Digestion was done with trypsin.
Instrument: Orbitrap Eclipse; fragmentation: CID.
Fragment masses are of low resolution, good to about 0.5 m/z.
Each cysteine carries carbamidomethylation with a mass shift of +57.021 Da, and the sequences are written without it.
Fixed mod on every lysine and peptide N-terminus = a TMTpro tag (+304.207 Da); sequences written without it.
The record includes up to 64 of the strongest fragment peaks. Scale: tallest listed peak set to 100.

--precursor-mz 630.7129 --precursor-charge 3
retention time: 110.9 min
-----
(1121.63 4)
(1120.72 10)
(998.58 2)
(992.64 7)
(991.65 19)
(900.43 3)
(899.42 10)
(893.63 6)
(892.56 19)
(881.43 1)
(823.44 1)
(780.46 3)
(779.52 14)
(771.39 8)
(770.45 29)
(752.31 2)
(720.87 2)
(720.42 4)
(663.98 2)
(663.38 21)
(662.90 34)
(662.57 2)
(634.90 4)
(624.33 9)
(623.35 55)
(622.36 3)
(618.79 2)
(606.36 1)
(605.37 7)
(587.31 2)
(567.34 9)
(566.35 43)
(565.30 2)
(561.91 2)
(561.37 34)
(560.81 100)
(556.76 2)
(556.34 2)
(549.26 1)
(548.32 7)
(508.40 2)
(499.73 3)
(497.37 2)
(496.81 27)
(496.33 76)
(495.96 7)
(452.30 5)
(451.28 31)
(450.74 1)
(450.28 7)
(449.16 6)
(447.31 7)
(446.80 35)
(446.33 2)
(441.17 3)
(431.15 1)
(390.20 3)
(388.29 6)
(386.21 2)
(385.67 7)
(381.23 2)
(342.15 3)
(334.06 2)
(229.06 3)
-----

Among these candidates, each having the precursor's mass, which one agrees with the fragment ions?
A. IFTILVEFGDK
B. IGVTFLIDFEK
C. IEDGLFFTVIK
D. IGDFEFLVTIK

Best fit: A
Matched b and y ions stand at 16 for A, 1 for B, 3 for C and 1 for D.

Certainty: 99%
Peak labels: 451.28 = y1; 566.35 = y2; 623.35 = y3; 770.45 = y4; 385.67 = y4++; 899.42 = y5; 450.28 = y5++; 998.58 = y6; 499.73 = y6++; 556.34 = y7++; 779.52 = b4; 892.56 = b5; 446.80 = b5++; 991.65 = b6; 496.33 = b6++; 1120.72 = b7; 560.81 = b7++; 662.90 = b9++; 720.42 = b10++; 605.37 = y3-H2O; 452.30 = y1 13C; 567.34 = y2 13C; 606.36 = y3-H2O 13C; 624.33 = y3 13C; 771.39 = y4 13C; 780.46 = b4 13C; 893.63 = b5 13C; 900.43 = y5 13C; 992.64 = b6 13C; 1121.63 = b7 13C